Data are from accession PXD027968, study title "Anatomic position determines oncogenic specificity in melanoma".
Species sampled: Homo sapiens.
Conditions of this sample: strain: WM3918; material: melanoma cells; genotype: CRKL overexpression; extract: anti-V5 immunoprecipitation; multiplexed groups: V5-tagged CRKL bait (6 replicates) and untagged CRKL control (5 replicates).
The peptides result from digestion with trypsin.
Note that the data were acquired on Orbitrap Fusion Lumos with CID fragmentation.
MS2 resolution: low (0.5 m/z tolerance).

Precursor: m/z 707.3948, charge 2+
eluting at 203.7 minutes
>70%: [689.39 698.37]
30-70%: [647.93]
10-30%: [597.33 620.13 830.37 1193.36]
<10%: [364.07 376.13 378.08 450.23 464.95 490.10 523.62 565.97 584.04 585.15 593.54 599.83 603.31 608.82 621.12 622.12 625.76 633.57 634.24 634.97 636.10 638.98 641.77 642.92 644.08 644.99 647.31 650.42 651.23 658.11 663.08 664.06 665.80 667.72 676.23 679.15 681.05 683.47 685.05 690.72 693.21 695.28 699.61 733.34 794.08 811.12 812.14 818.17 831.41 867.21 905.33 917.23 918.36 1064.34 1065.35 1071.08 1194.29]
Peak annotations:
584.04	y5
811.12	y8 +GGL
603.31	b3 +[TMT6plex]-LFI
830.37	b6 +GGL
917.23	b7 +S
1064.34	b8 +F
1193.36	b9 +E
565.97	y5-H2O
679.15	y6-H2O
698.37	precursor-H2O++
831.41	b6 13C
918.36	b7 13C
1065.35	b8 13C
1194.29	b9 13C
Match: [TMT6plex]-LFIGGLSFETT 99%
Modified residues: a TMT 6/10/11-plex tag on the N-terminus | Calculated monoisotopic mass: 1412.7754 Da | Precursor mass error: -0.3 ppm | Share of listed intensity explained: 36% | Backbone bonds with an ion: 5 of 10 | Order taken from the database: L1-I3, G4-L6